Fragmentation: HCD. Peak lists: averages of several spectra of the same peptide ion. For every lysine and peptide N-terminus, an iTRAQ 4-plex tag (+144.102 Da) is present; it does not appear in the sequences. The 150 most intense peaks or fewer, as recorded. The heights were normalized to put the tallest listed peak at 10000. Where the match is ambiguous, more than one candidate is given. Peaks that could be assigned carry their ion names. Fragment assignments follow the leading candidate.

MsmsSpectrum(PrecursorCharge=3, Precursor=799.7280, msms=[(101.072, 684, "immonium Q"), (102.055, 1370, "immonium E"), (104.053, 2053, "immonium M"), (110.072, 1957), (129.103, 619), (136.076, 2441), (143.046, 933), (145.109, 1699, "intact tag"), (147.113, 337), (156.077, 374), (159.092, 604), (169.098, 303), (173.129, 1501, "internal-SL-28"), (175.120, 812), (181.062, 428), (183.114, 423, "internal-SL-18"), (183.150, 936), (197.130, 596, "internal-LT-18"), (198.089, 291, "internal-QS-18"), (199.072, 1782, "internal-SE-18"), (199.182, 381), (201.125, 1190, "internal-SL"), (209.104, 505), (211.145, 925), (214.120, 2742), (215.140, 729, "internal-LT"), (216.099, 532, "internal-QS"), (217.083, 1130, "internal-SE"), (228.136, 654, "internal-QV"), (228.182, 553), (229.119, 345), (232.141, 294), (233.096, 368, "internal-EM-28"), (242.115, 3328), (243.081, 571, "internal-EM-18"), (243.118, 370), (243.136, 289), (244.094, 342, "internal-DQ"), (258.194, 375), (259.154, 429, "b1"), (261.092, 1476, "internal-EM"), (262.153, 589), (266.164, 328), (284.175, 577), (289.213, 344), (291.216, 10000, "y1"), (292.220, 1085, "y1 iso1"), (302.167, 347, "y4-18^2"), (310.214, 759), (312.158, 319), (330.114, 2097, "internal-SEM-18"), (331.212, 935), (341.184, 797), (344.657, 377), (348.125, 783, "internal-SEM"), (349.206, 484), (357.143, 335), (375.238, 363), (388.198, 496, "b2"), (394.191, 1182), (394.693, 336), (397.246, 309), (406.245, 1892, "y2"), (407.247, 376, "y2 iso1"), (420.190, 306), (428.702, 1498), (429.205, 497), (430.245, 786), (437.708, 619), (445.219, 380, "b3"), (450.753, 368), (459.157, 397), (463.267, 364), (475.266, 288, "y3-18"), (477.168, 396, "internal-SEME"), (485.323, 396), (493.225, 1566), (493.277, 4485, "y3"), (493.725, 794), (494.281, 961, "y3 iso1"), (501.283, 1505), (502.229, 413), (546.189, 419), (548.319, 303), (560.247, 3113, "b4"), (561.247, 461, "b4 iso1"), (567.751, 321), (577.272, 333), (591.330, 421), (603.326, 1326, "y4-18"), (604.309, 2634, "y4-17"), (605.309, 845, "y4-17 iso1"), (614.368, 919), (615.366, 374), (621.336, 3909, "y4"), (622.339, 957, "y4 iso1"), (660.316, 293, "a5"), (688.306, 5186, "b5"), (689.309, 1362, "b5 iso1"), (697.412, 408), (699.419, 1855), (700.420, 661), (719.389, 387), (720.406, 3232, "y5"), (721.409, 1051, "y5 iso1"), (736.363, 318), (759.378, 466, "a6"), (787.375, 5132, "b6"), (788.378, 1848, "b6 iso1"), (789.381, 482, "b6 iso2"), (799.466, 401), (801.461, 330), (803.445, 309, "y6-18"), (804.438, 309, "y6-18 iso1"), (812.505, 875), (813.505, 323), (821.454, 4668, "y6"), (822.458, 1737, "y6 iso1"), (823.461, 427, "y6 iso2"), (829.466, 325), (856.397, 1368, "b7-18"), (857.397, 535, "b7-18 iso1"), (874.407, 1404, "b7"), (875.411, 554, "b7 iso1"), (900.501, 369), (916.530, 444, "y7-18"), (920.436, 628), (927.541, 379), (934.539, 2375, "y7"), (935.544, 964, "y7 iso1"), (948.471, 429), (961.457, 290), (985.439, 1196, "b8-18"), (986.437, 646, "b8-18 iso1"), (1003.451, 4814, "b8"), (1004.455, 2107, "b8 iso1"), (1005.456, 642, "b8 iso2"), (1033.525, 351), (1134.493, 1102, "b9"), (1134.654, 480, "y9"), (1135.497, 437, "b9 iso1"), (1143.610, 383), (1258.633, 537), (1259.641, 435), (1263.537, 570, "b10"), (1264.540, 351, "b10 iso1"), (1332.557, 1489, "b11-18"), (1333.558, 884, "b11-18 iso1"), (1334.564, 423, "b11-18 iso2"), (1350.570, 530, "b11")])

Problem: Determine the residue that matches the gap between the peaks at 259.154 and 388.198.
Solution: Difference 129.044, in line with glutamate (E) (residue mass 129.043).

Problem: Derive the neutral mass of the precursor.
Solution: Subtract 1.00728 from the m/z and multiply the result by 3: 2396.162 Da.

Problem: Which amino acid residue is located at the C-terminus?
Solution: Lysine, symbol K.

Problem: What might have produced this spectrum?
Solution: NEGDQVSEMESLLTVQSDK
P(correct): 0.99

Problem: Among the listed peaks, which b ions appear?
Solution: b1, b2, b3, b4, b5, b6, b7, b8, b9, b10 and b11.

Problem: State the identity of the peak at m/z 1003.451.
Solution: The ion b8 accounts for m/z 1003.451: the first 8 residues (NEGDQVSE), charge 1+.

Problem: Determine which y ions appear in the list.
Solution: y1, y2, y3, y4, y5, y6, y7 and y9.